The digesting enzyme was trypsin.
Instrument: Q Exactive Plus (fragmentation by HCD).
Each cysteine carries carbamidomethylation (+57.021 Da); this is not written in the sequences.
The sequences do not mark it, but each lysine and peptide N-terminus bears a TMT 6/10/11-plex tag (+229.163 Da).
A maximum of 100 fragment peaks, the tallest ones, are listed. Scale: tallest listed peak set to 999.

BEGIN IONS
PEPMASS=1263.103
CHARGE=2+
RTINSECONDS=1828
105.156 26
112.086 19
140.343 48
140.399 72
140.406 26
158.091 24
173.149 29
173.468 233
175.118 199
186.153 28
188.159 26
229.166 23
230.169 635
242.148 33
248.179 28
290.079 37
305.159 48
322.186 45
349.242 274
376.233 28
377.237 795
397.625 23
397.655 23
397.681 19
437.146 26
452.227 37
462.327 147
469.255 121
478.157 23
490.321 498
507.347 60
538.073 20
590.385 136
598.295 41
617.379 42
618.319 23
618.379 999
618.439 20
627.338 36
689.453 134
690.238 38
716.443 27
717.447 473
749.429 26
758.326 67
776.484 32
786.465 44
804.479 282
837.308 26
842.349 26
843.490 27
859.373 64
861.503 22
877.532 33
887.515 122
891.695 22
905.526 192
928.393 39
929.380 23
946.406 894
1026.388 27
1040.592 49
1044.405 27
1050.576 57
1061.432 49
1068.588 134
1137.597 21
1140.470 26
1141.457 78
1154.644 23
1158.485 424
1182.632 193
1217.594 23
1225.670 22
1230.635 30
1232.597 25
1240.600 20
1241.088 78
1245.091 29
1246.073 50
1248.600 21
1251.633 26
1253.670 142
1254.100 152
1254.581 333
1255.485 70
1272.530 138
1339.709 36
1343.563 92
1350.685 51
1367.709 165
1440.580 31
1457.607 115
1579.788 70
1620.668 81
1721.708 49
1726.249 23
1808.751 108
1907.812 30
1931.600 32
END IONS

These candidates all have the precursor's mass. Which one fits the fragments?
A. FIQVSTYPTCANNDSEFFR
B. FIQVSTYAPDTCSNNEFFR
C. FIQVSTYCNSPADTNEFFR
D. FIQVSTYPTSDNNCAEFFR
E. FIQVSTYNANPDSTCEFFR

E; FIQVSTYNANPDSTCEFFR.

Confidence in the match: very strong, 99%
Peak annotations: {"112.086": "imm R-NH3", "158.091": "y1-NH3", "175.118": "y1", "230.169": "cleaved tag", "242.148": "int. IQ", "290.079": "int. CE", "305.159": "y2-NH3", "322.186": "y2", "349.242": "a1", "377.237": "b1", "437.146": "int. CEF", "452.227": "y3-NH3", "462.327": "a2", "469.255": "y3", "478.157": "int. STCE", "490.321": "b2", "590.385": "a3", "598.295": "y4", "618.379": "b3", "689.453": "a4", "690.238": "int. PDSTCE", "717.447": "b4", "758.326": "y5", "776.484": "a5", "786.465": "b5-H2O", "804.479": "b5", "842.349": "y6-NH3", "859.373": "y6", "877.532": "a6", "887.515": "b6-H2O", "905.526": "b6", "928.393": "y7-H2O", "929.380": "y7-NH3", "946.406": "y7", "1040.592": "a7", "1044.405": "y8-NH3", "1050.576": "b7-H2O", "1061.432": "y8", "1068.588": "b7", "1140.470": "y9-H2O", "1141.457": "y9-NH3", "1154.644": "a8", "1158.485": "y9", "1182.632": "b8", "1225.670": "a9", "1253.670": "b9", "1254.100": "precursor-H2O++", "1254.581": "precursor-NH3++", "1272.530": "y10", "1339.709": "a10", "1343.563": "y11", "1350.685": "b10-NH3", "1367.709": "b10", "1440.580": "y12-NH3", "1457.607": "y12", "1579.788": "b12", "1620.668": "y13", "1721.708": "y14", "1808.751": "y15", "1907.812": "y16"}